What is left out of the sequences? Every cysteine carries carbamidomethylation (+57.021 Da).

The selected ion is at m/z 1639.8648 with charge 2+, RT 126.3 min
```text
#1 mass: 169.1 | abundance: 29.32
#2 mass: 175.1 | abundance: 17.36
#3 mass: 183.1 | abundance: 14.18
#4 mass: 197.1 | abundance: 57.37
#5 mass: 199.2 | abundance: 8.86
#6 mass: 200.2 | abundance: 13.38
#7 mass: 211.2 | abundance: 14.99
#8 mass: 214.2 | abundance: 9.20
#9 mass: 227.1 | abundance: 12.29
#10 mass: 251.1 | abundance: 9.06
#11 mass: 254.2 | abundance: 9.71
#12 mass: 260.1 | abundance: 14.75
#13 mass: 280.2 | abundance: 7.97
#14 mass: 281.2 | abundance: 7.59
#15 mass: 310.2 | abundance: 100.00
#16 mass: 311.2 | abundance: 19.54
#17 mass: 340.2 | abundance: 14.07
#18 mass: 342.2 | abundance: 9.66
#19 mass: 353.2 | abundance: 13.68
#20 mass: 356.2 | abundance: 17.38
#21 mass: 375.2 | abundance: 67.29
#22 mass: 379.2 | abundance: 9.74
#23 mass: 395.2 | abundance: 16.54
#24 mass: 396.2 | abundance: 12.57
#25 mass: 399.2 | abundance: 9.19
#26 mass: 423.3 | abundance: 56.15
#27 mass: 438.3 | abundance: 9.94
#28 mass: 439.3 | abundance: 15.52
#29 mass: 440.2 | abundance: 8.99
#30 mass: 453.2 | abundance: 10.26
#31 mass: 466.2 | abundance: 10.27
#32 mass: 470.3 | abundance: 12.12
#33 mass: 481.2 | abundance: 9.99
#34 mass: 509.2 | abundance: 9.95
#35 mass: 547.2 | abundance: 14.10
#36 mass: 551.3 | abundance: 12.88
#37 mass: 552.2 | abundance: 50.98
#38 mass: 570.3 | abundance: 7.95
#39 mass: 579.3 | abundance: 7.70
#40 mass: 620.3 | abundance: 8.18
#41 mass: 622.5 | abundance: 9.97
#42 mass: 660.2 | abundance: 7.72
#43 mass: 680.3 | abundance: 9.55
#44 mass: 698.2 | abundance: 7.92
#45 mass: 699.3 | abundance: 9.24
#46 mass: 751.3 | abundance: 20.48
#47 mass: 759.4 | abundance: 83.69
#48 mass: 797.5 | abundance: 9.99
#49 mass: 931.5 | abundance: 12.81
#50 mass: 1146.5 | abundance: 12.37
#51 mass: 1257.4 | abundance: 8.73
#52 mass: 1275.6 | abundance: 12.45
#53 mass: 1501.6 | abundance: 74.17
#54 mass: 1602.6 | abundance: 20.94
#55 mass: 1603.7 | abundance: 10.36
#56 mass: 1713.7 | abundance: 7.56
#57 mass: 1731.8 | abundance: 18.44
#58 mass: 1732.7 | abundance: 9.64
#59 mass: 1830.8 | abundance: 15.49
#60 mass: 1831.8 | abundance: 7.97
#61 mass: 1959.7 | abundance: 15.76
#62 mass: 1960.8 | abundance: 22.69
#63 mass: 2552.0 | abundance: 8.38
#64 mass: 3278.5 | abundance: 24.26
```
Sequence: AKPVLLEPIMKVEVETPEENTGDVIGDLSR (high, 99%)
Modifications: none; Elemental formula: C143H240N36O49S; Share of listed intensity explained: 44%; Bond coverage: 18 of 29; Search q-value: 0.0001; Neutral mass: 3277.715 Da
Marked peaks: 175.1 (y(1)), 183.1 (b(2)-17), 200.2 (b(2)), 280.2 (b(3)-17), 375.2 (y(3)), 379.2 (b(4)-17), 396.2 (b(4)), 509.2 (b(5)), 547.2 (y(5)), 622.5 (b(6)), 660.2 (y(6)), 751.3 (b(7)), 759.4 (y(7)), 931.5 (y(9)), 1146.5 (y(11)), 1275.6 (y(12)), 1501.6 (y(14)), 1602.6 (y(15)), 1603.7 (y(15) M+1), 1713.7 (y(16)-18), 1731.8 (y(16)), 1732.7 (y(16) M+1), 1830.8 (y(17)), 1831.8 (y(17) M+1), 1959.7 (y(18)), 1960.8 (y(18) M+1)

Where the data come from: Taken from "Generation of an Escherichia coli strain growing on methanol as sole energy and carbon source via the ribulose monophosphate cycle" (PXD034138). The origin of the sample is Escherichia coli. Experimental condition: material: cells. Proteins were proteolysed with trypsin. Instrument | Orbitrap Fusion Lumos. Fragment masses are of low resolution, good to about 0.5 m/z.